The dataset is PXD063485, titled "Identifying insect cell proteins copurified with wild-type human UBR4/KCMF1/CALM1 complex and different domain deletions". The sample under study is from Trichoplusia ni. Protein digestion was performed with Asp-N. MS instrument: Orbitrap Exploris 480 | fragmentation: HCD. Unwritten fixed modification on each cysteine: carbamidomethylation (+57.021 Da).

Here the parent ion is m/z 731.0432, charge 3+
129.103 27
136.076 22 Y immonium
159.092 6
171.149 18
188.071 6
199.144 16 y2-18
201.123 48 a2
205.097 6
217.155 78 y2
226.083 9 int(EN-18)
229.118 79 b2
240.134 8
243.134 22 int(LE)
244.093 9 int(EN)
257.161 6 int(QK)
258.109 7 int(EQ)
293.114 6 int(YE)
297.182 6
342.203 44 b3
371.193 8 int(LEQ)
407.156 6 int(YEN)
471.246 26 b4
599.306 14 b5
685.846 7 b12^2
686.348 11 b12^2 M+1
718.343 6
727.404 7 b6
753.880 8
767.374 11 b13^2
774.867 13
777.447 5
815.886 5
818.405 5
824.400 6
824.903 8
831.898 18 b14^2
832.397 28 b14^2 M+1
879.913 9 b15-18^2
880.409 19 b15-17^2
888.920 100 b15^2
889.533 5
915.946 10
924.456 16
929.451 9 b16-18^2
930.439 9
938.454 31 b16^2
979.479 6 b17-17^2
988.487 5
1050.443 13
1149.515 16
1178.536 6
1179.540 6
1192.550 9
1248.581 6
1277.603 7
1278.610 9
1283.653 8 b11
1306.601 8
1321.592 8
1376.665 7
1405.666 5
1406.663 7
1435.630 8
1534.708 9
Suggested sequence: DLLEQKPKESDSYENVVVV
Estimated probability: 99%
Monoisotopic mass: 2190.1056 Da; Precursor mass error: +1.0 ppm; Backbone bonds with an ion: 12 of 18; From protein: Eukaryotic translation initiation factor 3 subunit B (LOC113494682, A0A7E5VL21); Protein positions: 47-65; Neutral mass: 2190.108 Da; Order taken from the database: D1-L2, P7-D11